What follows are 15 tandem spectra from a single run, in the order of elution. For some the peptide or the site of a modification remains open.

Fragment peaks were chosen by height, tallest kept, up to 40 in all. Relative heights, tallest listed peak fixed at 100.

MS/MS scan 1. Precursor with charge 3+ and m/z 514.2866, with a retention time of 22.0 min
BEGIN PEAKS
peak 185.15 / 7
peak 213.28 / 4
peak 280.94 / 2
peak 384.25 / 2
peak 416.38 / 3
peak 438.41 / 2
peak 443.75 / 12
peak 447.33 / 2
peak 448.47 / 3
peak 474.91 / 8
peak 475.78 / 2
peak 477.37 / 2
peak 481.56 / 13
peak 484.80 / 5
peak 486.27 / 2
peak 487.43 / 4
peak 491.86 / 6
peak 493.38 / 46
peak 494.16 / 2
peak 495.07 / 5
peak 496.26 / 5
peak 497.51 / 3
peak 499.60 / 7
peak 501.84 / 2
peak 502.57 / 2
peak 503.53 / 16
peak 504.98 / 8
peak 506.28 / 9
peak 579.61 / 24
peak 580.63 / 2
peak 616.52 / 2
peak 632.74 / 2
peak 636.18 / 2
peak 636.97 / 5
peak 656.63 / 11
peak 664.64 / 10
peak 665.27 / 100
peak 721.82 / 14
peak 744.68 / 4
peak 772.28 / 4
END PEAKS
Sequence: VLGNPK[Carbamidomethyl]NEELKSR (confidence 55%); or VLGNPKNE[Carbamidomethyl]ELKSR (confidence 10%); or VLGNPKNEELK[Carbamidomethyl]SR (confidence 5%)
The doubt is over which residue is modified.
Neutral mass: 1539.838 Da
Assignments (first sequence):
mz,ion
213.28,b2
443.75,y11³⁺
481.56,b5 or y12³⁺
503.53,y4
579.61,y9²⁺
665.27,y11²⁺
721.82,y12²⁺

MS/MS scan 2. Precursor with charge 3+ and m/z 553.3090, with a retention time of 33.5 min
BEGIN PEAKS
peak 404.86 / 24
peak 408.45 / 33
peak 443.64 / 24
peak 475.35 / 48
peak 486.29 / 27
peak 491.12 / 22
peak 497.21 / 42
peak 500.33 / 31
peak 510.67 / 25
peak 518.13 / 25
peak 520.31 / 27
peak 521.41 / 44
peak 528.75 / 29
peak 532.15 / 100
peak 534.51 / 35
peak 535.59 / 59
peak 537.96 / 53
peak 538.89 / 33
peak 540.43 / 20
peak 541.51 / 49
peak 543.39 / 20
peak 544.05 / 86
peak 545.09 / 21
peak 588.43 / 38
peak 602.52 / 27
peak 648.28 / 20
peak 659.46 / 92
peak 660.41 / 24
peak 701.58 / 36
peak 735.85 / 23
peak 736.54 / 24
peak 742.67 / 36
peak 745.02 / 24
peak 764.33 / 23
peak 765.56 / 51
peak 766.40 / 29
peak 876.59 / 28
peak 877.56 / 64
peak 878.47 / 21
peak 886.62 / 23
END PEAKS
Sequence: no confident match
Neutral mass: 1656.905 Da

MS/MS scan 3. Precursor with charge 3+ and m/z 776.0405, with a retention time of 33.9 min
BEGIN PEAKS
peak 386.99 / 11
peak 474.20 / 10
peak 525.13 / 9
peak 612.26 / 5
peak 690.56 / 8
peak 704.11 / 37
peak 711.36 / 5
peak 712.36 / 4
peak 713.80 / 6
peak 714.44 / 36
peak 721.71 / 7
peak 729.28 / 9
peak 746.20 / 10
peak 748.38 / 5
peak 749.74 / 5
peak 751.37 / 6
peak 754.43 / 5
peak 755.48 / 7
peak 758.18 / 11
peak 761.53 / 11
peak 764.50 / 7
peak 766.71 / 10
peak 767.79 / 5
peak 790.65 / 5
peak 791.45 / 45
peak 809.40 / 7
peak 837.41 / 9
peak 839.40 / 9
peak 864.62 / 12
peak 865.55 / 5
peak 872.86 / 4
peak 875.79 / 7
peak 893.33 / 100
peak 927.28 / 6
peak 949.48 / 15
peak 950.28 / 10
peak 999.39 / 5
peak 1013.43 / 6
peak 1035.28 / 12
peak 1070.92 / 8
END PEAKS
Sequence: GEAGNIGFP[Oxidation]GPKGPSGDP[Oxidation]GKP[Oxidation]GER (confidence 15%); or GEAGNIGFPGPKGP[Oxidation]SGDP[Oxidation]GKP[Oxidation]GER (confidence 5%); or GEAGNIGFPGP[Oxidation]KGPSGDP[Oxidation]GKP[Oxidation]GER (confidence 5%)
The doubt is over which residue is modified.
Neutral mass: 2325.100 Da
Assignments (first sequence):
mz,ion
386.99,y7²⁺
474.20,y4
525.13,b6-NH3
690.56,y21³⁺
711.36,b16-H2O²⁺
714.44,y22³⁺
729.28,b8-NH3
746.20,b8
754.43,y7-H2O
864.62,y17²⁺
893.33,y18²⁺
949.48,y19²⁺
1035.28,y21²⁺
1070.92,y22²⁺

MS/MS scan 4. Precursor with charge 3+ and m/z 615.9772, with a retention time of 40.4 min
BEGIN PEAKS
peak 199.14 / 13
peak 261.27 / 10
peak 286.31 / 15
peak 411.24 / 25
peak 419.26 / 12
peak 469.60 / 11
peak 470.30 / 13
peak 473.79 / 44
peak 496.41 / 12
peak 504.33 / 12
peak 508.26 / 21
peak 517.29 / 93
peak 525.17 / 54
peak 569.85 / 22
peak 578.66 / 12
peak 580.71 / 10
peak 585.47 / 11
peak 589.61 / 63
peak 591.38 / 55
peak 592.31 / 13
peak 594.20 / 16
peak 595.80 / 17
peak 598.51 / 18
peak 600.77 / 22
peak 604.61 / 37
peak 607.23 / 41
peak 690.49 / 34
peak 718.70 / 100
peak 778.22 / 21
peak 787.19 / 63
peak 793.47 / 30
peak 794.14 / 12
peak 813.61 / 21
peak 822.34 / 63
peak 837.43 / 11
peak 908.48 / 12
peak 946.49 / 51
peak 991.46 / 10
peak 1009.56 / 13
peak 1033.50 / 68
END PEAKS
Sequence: not identified
Neutral mass: 1844.910 Da

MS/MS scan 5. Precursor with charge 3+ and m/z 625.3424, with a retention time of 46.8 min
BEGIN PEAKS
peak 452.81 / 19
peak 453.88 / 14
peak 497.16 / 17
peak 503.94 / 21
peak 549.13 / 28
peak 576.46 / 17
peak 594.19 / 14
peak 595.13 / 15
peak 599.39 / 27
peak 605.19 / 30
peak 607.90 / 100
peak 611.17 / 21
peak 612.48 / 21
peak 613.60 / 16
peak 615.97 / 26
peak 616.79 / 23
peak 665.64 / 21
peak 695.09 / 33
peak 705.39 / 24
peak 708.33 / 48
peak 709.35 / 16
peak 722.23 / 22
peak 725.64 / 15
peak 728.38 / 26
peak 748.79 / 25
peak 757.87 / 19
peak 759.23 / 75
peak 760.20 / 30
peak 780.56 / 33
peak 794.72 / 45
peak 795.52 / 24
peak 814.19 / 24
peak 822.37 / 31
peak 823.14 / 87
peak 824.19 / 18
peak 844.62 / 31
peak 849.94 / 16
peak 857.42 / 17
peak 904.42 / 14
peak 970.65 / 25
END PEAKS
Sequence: none found
Neutral mass: 1873.005 Da

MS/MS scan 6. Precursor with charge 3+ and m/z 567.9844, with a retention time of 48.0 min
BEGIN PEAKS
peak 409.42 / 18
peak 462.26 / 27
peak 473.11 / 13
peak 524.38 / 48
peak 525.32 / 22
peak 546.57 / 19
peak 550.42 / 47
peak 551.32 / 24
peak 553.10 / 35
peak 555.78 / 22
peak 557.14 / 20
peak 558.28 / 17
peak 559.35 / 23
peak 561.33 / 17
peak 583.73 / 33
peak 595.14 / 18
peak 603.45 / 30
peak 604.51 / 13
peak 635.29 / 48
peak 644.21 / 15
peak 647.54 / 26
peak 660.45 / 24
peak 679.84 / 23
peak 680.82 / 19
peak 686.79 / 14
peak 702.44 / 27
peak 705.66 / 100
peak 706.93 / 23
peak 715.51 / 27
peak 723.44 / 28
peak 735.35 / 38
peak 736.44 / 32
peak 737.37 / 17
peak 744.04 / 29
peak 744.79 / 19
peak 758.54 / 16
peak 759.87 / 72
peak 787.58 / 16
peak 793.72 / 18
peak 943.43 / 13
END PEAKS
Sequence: SKQLED[Carbamidomethyl]ELVSLQKK (confidence 10%); or SKQLE[Carbamidomethyl]DELVSLQKK (confidence 10%); or SK[Carbamidomethyl]QLEDELVSLQKK (confidence 5%)
The doubt is over which residue is modified.
Neutral mass: 1700.931 Da
Assignments (first sequence):
mz,ion
473.11,y8²⁺
550.42,b9²⁺
603.45,y5
604.51,y5 M+1
679.84,y11²⁺
702.44,y6
744.04,y12²⁺
758.54,b6

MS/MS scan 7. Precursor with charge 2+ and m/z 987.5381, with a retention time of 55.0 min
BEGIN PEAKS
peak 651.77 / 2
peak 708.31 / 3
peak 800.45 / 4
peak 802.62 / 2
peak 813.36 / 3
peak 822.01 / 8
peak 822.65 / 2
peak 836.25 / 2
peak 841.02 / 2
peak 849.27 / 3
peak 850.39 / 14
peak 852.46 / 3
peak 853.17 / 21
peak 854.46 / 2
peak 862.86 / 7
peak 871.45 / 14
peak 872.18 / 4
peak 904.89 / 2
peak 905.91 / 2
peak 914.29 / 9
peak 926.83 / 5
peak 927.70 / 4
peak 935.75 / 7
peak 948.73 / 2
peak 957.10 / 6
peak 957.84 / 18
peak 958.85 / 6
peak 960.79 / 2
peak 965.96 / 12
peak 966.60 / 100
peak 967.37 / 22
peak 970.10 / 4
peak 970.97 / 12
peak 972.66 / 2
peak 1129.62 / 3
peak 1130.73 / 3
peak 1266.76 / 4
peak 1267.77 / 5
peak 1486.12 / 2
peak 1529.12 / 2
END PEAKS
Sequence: LRN[Deamidated]WHHGLSAQILNVKS (confidence 20%); or LR[Deamidated]NWHHGLSAQILNVKS (confidence 20%); or LRNWHHGLSAQ[Deamidated]ILNVKS (confidence 10%); or LRNWHHGLSAQILN[Deamidated]VKS (confidence 5%)
The doubt is over which residue is modified.
Neutral mass: 1973.062 Da
Assignments (first sequence):
mz,ion
708.31,b5
853.17,y15²⁺
854.46,y8-H2O
871.45,b15²⁺
1129.62,y11
1266.76,y12

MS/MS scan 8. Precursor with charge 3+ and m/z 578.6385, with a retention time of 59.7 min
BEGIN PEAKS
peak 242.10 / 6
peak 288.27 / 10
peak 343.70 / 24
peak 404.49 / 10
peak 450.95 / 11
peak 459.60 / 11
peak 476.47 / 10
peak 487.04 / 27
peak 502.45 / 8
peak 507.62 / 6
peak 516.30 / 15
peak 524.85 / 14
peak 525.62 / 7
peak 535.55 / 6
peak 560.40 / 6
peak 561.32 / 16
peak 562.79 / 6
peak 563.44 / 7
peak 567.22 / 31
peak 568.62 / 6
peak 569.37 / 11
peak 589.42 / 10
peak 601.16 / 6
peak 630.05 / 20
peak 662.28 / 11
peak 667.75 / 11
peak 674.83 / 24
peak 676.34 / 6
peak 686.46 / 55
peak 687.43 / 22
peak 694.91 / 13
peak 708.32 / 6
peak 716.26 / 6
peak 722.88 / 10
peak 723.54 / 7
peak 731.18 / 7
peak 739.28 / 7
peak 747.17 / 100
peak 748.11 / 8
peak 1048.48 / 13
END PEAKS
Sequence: LQGGK[Carbamidomethyl]DFNMPLTISR (confidence 20%); or LQGGKD[Carbamidomethyl]FNMPLTISR (confidence 10%); or LQGGKDFNM[Carbamidomethyl]PLTISR (confidence 5%)
The doubt is over which residue is modified.
Neutral mass: 1732.894 Da
Assignments (first sequence):
mz,ion
242.10,b2
343.70,y6²⁺
459.60,b8²⁺
476.47,y4
524.85,b9²⁺
589.42,y5
630.05,b11²⁺
686.46,y6
687.43,y6 M+1
747.17,y13²⁺
1048.48,b9

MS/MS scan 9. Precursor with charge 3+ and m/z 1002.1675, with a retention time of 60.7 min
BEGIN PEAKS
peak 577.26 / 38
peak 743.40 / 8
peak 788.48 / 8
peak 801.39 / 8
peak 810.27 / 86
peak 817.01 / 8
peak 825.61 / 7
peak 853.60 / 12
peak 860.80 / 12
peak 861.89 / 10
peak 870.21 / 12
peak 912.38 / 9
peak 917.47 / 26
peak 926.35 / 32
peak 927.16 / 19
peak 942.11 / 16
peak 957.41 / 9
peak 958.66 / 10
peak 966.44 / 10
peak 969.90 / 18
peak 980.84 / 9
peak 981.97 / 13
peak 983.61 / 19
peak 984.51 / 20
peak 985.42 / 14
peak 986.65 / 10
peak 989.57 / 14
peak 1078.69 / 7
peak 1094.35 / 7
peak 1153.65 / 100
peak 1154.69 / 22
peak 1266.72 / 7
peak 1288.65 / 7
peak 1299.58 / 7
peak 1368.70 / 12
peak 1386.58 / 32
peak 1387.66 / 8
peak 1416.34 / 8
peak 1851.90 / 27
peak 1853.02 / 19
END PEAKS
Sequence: EAGTAPAKEEDEASPPSALPPGLGSR[Deamidated]ALER (confidence 40%)
Neutral mass: 3003.481 Da
Assignments:
mz,ion
577.26,y11²⁺
810.27,y16²⁺
825.61,b17-H2O²⁺
853.60,y17²⁺
870.21,b18²⁺
917.47,b19-H2O²⁺
926.35,b19²⁺
984.51,b10
985.42,b10 M+1
1153.65,y11
1154.69,y11 M+1
1266.72,y12
1288.65,y25²⁺
1299.58,b13
1368.70,b14-H2O
1386.58,b14
1387.66,b14 M+1
1851.90,b19
1853.02,b19 M+1

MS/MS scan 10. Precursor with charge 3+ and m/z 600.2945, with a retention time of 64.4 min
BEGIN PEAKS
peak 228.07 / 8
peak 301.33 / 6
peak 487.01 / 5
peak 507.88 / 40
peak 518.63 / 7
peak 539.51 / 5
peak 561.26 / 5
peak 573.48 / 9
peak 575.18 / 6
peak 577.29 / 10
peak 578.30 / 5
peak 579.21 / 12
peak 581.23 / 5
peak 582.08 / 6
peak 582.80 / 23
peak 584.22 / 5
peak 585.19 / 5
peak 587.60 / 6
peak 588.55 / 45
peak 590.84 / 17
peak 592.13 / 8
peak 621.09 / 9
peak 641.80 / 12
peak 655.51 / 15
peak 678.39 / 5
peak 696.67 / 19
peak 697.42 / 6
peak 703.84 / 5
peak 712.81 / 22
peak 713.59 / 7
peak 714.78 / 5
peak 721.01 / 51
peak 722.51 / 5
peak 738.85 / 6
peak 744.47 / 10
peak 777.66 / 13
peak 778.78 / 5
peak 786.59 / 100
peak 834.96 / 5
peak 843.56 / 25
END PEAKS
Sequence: LNFDLC[Carbamidomethyl]KETTFE[Carbamidomethyl]PK (confidence 40%); or LNFDLC[Carbamidomethyl]KETTFEPK[Carbamidomethyl] (confidence 15%); or LNFDLC[Carbamidomethyl]K[Carbamidomethyl]ETTFEPK (confidence 10%)
The doubt is over which residue is modified.
Neutral mass: 1797.862 Da
Assignments (first sequence):
mz,ion
228.07,b2
561.26,b9²⁺
577.29,y4
655.51,y10²⁺
678.39,y5
712.81,y11²⁺
786.59,y12²⁺
843.56,y13²⁺

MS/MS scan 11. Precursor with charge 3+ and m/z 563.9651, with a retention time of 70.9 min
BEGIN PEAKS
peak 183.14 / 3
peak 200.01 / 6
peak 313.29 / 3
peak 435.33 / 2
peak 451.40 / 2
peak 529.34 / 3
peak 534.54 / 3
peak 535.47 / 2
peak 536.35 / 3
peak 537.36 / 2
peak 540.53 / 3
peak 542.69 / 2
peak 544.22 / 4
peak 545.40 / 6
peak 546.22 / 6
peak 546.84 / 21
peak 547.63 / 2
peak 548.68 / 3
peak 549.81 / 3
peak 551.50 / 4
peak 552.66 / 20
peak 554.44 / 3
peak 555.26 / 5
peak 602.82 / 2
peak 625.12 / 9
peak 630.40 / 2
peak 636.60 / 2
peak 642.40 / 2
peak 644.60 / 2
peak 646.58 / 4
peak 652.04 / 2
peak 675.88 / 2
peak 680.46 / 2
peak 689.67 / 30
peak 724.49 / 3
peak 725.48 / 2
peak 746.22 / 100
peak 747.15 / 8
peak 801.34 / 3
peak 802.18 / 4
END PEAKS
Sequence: AQLEFN[Deamidated]QIKAEIER (confidence 55%); or AQLEFNQ[Deamidated]IKAEIER (confidence 35%)
The doubt is over which residue is modified.
Neutral mass: 1688.873 Da
Assignments (first sequence):
mz,ion
200.01,b2
313.29,b3
551.50,y9²⁺
625.12,y10²⁺
689.67,y11²⁺
746.22,y12²⁺

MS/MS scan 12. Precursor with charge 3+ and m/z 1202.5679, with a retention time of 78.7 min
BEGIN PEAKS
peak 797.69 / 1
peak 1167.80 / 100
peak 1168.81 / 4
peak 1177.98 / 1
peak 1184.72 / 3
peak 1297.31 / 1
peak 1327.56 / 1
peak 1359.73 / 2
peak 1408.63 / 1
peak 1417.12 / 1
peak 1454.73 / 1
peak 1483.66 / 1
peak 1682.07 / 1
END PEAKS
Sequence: unassigned
Neutral mass: 3604.682 Da

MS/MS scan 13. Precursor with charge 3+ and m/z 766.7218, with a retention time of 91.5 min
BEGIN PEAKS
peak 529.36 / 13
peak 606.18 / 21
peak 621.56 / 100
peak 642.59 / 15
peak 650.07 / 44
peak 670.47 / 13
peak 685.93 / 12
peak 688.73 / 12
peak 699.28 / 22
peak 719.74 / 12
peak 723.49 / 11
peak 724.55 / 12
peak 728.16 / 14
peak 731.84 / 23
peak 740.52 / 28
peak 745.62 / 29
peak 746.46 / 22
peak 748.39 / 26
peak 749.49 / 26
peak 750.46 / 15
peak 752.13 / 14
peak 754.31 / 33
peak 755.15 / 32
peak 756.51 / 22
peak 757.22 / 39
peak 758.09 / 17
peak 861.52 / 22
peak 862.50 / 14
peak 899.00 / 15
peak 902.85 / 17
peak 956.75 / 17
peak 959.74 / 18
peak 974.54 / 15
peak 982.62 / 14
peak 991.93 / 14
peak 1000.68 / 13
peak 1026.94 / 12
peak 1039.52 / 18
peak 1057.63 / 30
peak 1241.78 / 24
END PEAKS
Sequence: [Carbamidomethyl]-EVKQQEEEPEIDVWELLK (confidence 20%); or EVK[Carbamidomethyl]QQEEEPEIDVWELLK (confidence 20%); or E[Carbamidomethyl]VKQQEEEPEIDVWELLK (confidence 10%); or EVKQQE[Carbamidomethyl]EEPEIDVWELLK (confidence 10%)
The doubt is over which residue is modified.
Neutral mass: 2297.144 Da
Assignments (first sequence):
mz,ion
529.36,b8²⁺
621.56,y10²⁺
642.59,b10²⁺
670.47,b5
685.93,y11²⁺
688.73,y5
756.51,b12²⁺
899.00,b14²⁺
902.85,y7
1039.52,b8-H2O
1057.63,b8
1241.78,y10

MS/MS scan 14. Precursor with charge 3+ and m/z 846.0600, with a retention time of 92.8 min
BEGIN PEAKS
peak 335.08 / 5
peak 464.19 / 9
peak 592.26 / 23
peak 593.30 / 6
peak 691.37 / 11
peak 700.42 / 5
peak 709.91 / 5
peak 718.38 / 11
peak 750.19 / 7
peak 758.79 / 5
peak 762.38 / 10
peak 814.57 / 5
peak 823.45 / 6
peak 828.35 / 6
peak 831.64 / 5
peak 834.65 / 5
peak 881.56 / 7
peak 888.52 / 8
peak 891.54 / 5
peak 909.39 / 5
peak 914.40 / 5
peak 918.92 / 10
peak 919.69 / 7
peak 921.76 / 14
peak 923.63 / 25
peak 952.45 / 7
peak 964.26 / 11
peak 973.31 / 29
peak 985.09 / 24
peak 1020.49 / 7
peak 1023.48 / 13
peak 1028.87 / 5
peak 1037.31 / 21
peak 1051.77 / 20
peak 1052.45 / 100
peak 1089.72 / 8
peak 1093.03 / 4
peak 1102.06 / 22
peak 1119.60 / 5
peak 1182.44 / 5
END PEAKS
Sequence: [Carbamidomethyl]-KMDADLSQLQTEVEEAVQEC[Carbamidomethyl]R (confidence 10%); or KMDADLSQLQTE[Carbamidomethyl]VEEAVQEC[Carbamidomethyl]R (confidence 10%); or K[Carbamidomethyl]MDADLSQLQTEVEEAVQEC[Carbamidomethyl]R (confidence 5%)
The doubt is over which residue is modified.
Neutral mass: 2535.158 Da
Assignments (first sequence):
mz,ion
335.08,y2
464.19,y3
592.26,y4
593.30,y4 M+1
691.37,y5
700.42,b12-H2O²⁺
758.79,b13²⁺
762.38,y6
814.57,b14-H2O²⁺
823.45,b14²⁺
891.54,y7
914.40,b16-H2O²⁺
923.63,b16²⁺
964.26,b17-H2O²⁺
973.31,b17²⁺
1020.49,y8
1037.31,b18²⁺
1119.60,y9

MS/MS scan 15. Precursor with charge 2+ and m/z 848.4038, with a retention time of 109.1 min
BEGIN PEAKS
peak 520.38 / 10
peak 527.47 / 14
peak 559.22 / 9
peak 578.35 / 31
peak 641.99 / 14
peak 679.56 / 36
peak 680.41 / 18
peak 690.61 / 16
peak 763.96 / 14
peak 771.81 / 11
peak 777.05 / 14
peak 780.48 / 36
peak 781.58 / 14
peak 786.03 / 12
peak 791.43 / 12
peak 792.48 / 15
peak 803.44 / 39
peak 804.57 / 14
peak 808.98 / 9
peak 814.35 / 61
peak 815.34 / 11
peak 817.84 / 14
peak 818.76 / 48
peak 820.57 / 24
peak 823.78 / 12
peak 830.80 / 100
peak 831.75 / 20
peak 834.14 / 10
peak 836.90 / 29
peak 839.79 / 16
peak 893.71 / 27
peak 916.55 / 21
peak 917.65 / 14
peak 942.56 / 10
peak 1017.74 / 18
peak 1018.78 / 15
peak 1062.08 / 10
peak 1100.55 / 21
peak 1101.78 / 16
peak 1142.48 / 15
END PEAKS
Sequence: [Carbamyl]-QFLEELLTTQC[Carbamidomethyl]DR (confidence 40%)
Neutral mass: 1694.793 Da
Assignments:
mz,ion
578.35,y4
679.56,y5
680.41,y5 M+1
690.61,b5
780.48,y6
781.58,y6 M+1
803.44,b6
804.57,b6 M+1
839.79,prec-H2O²⁺
893.71,y7
916.55,b7
917.65,b7 M+1
1017.74,b8
1018.78,b8 M+1

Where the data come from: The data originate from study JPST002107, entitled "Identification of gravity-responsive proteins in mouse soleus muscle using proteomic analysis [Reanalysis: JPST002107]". Sample origin: Mus musculus. Sample details: strain: C57BL/6J; material: soleus muscle; treatment: hypergravity. Digestion of the proteins employed trypsin. Instrument for these spectra: LTQ Orbitrap Elite. Low-resolution MS/MS; allow 0.5 m/z on fragment masses.